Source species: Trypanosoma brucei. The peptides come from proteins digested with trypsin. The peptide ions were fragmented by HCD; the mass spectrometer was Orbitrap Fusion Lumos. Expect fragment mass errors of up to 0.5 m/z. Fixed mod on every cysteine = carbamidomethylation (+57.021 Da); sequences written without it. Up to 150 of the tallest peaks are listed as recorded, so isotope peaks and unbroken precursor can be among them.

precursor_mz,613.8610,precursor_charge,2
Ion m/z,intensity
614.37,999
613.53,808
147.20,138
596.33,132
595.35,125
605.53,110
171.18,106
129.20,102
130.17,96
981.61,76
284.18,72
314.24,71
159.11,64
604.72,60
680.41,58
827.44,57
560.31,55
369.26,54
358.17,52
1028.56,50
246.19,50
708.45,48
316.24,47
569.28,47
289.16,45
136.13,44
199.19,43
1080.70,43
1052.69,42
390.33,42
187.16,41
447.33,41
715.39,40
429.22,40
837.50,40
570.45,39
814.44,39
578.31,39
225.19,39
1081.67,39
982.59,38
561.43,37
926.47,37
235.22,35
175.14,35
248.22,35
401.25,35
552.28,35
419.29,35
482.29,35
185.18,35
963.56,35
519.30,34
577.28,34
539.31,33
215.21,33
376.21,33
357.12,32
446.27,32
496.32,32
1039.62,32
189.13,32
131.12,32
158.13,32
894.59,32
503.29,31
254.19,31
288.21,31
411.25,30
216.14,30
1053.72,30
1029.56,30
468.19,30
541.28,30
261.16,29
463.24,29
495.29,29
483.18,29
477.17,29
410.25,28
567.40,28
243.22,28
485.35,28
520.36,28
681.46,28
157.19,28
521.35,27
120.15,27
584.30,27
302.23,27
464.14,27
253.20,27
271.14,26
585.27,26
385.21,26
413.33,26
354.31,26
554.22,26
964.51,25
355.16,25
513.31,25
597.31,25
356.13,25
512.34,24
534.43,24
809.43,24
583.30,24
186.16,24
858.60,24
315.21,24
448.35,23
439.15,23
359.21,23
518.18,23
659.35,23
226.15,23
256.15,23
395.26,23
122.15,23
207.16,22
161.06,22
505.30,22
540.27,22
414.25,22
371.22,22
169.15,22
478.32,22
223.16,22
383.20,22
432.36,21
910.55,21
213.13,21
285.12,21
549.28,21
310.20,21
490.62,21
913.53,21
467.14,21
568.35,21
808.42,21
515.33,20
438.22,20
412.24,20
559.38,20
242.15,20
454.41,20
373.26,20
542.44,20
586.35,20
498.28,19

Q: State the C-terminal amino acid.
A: Lysine, written K.

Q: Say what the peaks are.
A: 129.20 -> a1 | 147.20 -> y1 | 246.19 -> y2 | 254.19 -> b2 | 369.26 -> b3 | 390.33 -> y4 | 482.29 -> b4 | 519.30 -> y5 | 595.35 -> b5 | 604.72 -> p-H2O(2+) | 708.45 -> b6 | 837.50 -> b7 | 858.60 -> y8 | 894.59 -> b8 | 963.56 -> b9-H2O | 981.61 -> b9 | 982.59 -> b9 13C | 1080.70 -> b10

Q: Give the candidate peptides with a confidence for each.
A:
  RPDLLLEGSVK - 0.99

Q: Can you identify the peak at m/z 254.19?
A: The peak at m/z 254.19 comes from b2, that is, the first 2 residues (RP), charge 1+.

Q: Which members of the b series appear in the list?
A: b2, b3, b4, b5, b6, b7, b8, b9 and b10.